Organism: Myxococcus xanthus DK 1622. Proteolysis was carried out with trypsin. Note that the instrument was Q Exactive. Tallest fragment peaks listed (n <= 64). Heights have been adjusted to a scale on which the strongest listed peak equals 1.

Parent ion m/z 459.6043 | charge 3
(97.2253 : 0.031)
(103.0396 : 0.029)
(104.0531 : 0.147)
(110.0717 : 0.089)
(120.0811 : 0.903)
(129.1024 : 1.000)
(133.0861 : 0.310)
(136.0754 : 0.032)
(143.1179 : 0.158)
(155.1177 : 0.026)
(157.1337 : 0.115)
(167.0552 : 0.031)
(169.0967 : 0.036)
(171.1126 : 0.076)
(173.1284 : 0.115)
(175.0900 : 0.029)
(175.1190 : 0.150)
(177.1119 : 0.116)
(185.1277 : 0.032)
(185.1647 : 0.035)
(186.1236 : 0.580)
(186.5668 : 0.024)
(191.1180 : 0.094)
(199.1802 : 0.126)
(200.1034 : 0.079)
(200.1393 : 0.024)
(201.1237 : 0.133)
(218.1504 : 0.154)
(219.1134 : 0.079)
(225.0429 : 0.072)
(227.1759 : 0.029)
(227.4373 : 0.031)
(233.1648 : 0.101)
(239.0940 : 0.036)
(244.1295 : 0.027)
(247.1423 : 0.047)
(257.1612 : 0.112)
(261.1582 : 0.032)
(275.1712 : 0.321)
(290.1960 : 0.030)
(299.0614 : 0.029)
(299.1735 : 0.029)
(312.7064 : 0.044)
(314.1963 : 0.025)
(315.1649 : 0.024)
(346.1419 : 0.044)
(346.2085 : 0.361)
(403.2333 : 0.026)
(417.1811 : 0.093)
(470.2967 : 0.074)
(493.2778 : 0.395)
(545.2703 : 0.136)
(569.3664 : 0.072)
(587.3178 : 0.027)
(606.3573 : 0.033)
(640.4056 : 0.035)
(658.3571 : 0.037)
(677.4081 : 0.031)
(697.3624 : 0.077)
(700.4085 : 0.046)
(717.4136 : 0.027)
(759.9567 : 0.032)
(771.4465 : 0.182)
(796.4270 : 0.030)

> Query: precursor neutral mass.
Taking the proton mass 1.00728 off the m/z and then multiplying by 3 gives 1375.791 Da.

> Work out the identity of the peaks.
y2 +KA: 218.1504
y3 +G: 275.1712
y4 +A: 346.2085
y5 +F: 493.2778
y5^2: 247.1423
y6 +I: 606.3573
b2 +LL: 227.1759
b4 +KD: 470.2967
b5 +V: 569.3664
b6 +M: 700.4085
b7 +A: 771.4465
y2-H2O: 200.1393
y2-NH3: 201.1237
y3-H2O: 257.1612
a2: 199.1802
internal-AI-CO: 157.1337
internal-AI: 185.1277
internal-GK: 186.1236
internal-FA-CO: 191.1180
internal-FA: 219.1134
internal-IF-CO: 233.1648
internal-KD: 244.1295
internal-IF: 261.1582
internal-DVM: 346.1419
internal-AIFA: 403.2333
internal-DVMA: 417.1811
imm M: 104.0531
imm F: 120.0811

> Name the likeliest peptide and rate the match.
  LLKDVMAIFAGKA (99%)

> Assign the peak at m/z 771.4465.
m/z: 771.4465 | Ion: b7 | Description: the first 7 residues (LLKDVMA), charge 1+